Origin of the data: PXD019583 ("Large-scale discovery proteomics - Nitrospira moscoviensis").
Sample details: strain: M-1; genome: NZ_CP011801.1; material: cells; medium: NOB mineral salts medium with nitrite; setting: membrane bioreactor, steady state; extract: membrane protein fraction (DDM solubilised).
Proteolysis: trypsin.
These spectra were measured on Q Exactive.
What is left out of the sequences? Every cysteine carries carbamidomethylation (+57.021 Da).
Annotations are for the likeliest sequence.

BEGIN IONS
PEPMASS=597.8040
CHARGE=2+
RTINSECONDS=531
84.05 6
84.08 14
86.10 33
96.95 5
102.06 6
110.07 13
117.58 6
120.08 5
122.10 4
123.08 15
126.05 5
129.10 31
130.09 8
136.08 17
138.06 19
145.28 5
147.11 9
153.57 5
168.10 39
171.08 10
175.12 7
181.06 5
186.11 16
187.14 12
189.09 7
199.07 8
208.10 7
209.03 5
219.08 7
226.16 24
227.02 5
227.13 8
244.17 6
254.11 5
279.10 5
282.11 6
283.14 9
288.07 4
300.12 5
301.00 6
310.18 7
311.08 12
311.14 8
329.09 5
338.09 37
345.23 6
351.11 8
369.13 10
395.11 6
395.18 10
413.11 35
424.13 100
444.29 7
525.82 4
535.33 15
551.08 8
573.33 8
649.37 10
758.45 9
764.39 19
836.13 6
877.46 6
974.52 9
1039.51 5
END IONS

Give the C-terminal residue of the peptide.
It is lysine (K).

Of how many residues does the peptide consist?
Residue count: 10.

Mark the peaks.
[(147.11, "y1"), (310.18, "y2"), (535.33, "y4"), (649.37, "y5"), (764.39, "y6"), (877.46, "y7"), (129.10, "y1-H2O"), (130.09, "y1-NH3"), (199.07, "b2-H2O"), (300.12, "b3-H2O"), (102.06, "a1"), (189.09, "a2"), (84.05, "imm E-H2O"), (84.08, "imm K-NH3"), (86.10, "imm L/I"), (136.08, "imm Y")]

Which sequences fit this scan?
ESTIDNPKYK, probability 99%

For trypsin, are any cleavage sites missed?
1, C-terminal to K8.

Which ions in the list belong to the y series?
y1, y2, y4, y5, y6 and y7.

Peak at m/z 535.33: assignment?
Peak m/z 535.33 -> y4: the last 4 residues (PKYK), charge 1+.